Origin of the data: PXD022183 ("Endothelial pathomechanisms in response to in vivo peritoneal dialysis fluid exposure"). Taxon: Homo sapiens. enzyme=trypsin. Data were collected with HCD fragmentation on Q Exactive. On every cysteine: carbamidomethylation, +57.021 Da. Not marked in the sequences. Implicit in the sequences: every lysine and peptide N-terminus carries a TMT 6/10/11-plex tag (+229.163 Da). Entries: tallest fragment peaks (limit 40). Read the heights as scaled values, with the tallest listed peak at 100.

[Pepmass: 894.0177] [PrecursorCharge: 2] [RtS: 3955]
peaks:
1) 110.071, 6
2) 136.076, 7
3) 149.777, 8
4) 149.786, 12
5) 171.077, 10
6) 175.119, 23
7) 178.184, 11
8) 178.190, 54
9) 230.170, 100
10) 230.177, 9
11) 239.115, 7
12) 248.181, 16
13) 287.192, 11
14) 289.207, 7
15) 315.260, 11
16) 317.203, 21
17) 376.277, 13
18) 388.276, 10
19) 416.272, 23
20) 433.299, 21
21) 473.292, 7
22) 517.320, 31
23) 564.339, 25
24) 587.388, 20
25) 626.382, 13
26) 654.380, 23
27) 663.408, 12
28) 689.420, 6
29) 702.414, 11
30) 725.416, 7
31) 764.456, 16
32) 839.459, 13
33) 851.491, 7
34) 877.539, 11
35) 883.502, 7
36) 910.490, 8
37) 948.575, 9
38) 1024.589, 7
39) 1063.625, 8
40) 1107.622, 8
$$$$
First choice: SVTHANALTVMGK (confidence 99%)
Precursor error: +1.8 ppm; Matched intensity: 60%; Backbone bonds with an ion: 12 of 12; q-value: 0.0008; Measured neutral mass: 1786.021 Da; Residues the ladder does not order: none
Ions assigned:
- 376.28: y1 +K
- 433.30: y2 +G
- 564.34: y3 +M
- 663.41: y4 +V
- 764.46: y5 +T
- 877.54: y6 +L
- 948.58: y7 +A
- 317.20: b1 +S
- 416.27: b2 +V
- 517.32: b3 +T
- 654.38: b4 +H
- 725.42: b5 +A
- 839.46: b6 +N
- 910.49: b7 +A
- 289.21: a1
- 388.28: a2
- 626.38: a4
- 239.12: internal TH
- 110.07: H immonium
- 230.17: cleaved tag